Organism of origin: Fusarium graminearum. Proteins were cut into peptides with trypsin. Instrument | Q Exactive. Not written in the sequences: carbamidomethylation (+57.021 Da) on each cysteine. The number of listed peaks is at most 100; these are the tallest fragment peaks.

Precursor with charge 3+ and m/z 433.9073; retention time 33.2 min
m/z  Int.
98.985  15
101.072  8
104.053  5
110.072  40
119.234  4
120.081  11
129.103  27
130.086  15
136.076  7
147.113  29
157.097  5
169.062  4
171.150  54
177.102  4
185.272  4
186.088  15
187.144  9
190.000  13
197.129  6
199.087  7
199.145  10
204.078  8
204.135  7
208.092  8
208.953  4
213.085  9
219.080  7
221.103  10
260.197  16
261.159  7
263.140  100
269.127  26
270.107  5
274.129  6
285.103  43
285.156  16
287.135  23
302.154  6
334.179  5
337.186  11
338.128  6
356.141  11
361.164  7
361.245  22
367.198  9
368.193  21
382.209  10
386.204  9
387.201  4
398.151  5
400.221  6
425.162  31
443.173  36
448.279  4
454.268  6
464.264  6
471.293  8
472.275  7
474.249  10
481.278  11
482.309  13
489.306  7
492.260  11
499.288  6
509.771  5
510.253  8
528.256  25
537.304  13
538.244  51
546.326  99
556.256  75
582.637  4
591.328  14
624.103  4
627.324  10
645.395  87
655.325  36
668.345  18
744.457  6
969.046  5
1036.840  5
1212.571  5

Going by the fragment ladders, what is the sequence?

The uncharged mass of the precursor at m/z 433.9073 (3+) is 1298.700 Da.

From a start of water plus a proton (19.018), the y ions read from the C-terminal end:
y1 147.113: +128.095 = K
y2 260.197: +113.084 = L/I
y3 361.245: +101.048 = T
y4 489.306: +128.061 = Q
y5 546.326: +57.020 = G
y6 645.395: +99.069 = V
y7 744.457: +99.062 = V
From the end of the y ladder to the whole peptide (MH+): 555.25 = a gap, not read here

Beginning at a proton (1.007), read the b ions from the N-terminus:
b2 285.103: +284.096 = a gap (could be H + M(+15.99), in either order)
b3 356.141: +71.038 = A
b4 443.173: +87.032 = S
b5 556.256: +113.083 = L/I
b6 655.325: +99.069 = V

So far the sequence reads <284.096>ASLVVGQTLK, with masses in place of the unread parts. L = Leu or Ile.

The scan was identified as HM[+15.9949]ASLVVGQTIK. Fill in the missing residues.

284.096 Da is HM[+15.9949], whose residues add up to 284.094.
Whole peptide: calculated 1298.702 Da, measured 1298.700.

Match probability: 99%
Fragment ions:
y5 546.326
y6 645.395
b5 556.256
internal VV-CO 171.150
b5-H2O 538.244
b2 285.103
immonium H 110.072
b4 443.173
b6 655.325
b4-H2O 425.162
y1 147.113
y1-H2O 129.103
internal GQT-H2O 269.127
internal GQT 287.135
y3 361.245
y2 260.197
internal VGQ 285.156
y1-NH3 130.086
internal GQ 186.088
b6-CH4SO 591.328
b3 356.141
b5-CH4SO 492.260
internal VV 199.145
b2-CH4SO 221.103
internal VGQT 386.204
b4-H2O^2 213.085
y4-H2O 471.293
immonium Q 101.072
y4-NH3 472.275
y4 489.306
internal M[+15.9949]A 219.080
y7 744.457
internal GQTI 400.221
b3-H2O 338.128
immonium M 104.053
internal VG 157.097